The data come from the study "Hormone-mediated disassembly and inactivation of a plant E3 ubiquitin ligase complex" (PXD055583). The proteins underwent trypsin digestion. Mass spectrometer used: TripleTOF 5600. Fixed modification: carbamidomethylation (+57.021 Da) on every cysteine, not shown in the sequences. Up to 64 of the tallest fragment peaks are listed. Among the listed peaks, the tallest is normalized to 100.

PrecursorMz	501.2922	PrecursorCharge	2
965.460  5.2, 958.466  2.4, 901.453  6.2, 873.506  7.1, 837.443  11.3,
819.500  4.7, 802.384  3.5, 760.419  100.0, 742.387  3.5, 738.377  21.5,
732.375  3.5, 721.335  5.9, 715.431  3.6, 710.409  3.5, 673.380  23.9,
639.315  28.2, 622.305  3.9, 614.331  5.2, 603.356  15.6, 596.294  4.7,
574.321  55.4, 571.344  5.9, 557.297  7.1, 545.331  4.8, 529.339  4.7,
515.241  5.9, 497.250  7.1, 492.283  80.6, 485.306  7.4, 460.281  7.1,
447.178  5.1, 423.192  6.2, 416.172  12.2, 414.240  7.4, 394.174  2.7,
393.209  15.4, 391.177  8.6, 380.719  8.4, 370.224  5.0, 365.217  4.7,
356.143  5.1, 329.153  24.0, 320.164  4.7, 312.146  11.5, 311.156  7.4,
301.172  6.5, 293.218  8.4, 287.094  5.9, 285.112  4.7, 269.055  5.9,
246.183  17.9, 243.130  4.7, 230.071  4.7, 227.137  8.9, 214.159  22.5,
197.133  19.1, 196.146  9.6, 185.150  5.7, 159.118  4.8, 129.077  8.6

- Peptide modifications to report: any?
  The answer is no.

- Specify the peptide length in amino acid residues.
  Peptide length = 9 residues.

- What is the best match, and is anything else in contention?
  QISVNDVVK
Est. probability: 0.99
Alternatives: none found

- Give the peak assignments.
  214.159,a2
246.183,y2
380.719,y7++
460.281,y4
492.283,precursor-H2O++
557.297,y5-NH3
574.321,y5
639.315,b6-H2O
673.380,y6
738.377,b7-H2O
760.419,y7
837.443,b8-H2O
873.506,y8